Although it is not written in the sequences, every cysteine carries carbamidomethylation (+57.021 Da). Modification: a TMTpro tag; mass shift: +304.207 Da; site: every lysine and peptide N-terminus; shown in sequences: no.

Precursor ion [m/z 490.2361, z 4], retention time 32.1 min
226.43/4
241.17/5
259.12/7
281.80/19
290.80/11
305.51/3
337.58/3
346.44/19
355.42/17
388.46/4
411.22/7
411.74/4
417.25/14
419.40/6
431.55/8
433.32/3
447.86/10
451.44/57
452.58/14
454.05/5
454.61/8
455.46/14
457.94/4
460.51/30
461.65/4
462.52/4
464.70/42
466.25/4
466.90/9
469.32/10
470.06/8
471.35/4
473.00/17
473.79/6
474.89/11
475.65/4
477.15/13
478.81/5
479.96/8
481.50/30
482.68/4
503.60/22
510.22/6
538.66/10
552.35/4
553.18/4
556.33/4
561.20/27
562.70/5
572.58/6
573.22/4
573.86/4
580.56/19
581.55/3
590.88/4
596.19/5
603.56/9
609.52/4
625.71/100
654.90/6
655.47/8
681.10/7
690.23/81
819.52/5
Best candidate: HNMCGDTEEEK
Confidence: 98%
Mods: only the fixed ones | Elemental formula: C67[13C]14H130N18[15N]4O29S2 | Calculated mass: 1956.9167 Da | Matched intensity: 42% | Organism: Mus musculus | Stretches of unproven order: H1-D6
Assigned peaks: 451.44 (y1), 580.56 (y2), 290.80 (y2²⁺), 355.42 (y3²⁺), 510.22 (b6²⁺), 561.20 (b7²⁺), 625.71 (b8²⁺), 690.23 (b9²⁺), 452.58 (y1+i), 581.55 (y2+i)

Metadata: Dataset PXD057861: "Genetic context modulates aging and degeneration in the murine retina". Sample species: Mus musculus. Digested with trypsin. Spectra were acquired by CID fragmentation; the instrument was Orbitrap Eclipse. Low-resolution MS/MS; allow 0.5 m/z on fragment masses.